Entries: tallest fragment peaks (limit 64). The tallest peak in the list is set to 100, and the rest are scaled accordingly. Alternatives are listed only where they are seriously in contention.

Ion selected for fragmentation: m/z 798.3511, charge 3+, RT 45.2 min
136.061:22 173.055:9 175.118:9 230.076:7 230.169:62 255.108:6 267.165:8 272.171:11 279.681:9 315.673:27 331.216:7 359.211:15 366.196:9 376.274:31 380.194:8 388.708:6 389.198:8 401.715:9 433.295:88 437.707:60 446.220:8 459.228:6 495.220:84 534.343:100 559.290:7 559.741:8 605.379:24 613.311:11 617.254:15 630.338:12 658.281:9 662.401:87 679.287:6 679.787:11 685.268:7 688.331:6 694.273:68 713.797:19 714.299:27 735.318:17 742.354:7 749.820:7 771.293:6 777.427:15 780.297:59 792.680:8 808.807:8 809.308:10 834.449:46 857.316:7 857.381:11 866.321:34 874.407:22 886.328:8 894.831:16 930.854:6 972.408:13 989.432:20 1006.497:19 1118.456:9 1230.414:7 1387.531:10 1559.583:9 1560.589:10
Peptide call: [TMT6plex]-ERDEDDEDGD[Dehydrated]GDGDGATGK[TMT6plex], 85%
Modified residues: a TMT 6/10/11-plex tag on the N-terminus, dehydration on D10 and a TMT 6/10/11-plex tag on K19
Formula: C88[13C]8H147N25[15N]2O44
Precursor mass error: +0.4 ppm
Explained intensity: 81%
Cleavages seen: 15 of 18
Protein: Methionine aminopeptidase 2 (METAP2, P50579)
Taxon: Homo sapiens
Observed mass: 2392.031 Da
Peak annotations:
173.055: internal DG
230.076: internal GDG
230.169: intact tag
315.673: b3²⁺
331.216: a1
359.211: b1
376.274: y1
380.194: b4²⁺
433.295: y2
437.707: b5²⁺
495.220: b6²⁺
534.343: y3
559.741: b7²⁺
605.379: y4
613.311: b3-NH3
617.254: b8²⁺
630.338: b3
662.401: y5
685.268: b10-H2O²⁺
694.273: b10²⁺
742.354: b4-NH3
771.293: b12-H2O²⁺
777.427: y6
780.297: b12²⁺
792.680: precursor-NH3³⁺
808.807: b13²⁺
809.308: b13²⁺+i
834.449: y7
857.316: b14-H2O²⁺
857.381: b5-NH3
866.321: b14²⁺
874.407: b5
894.831: b15²⁺
930.854: y17-H2O²⁺
972.408: b6-NH3
989.432: b6
1006.497: y9
1387.531: b10
1559.583: b12
1560.589: b12+i

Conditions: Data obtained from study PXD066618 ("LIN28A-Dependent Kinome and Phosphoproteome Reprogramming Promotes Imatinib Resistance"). The sample material stems from Homo sapiens. The study compares the proteome and phosphoproteome of the K562 chronic myeloid leukemia cell line with an imatinib-resistant derivative (ImR), cultured with or without imatinib, to find mediators of tyrosine kinase inhibitor resistance. Further TMT plexes compare ImR cells with LIN28A shRNA knockdown against scrambled control, and K562 cells overexpressing LIN28A against empty vector. Each run is a high-pH fraction of one multiplexed TMT-11plex pool, so conditions are mixed within each run. Sample conditions: material: cells; medium: IMDM with GlutaMAX and 10% fetal bovine serum; extract: pSer/pThr phosphopeptides (Ti4+-IMAC). Protease: trypsin. The instrument in this experiment was Q Exactive Plus; ions were fragmented by HCD.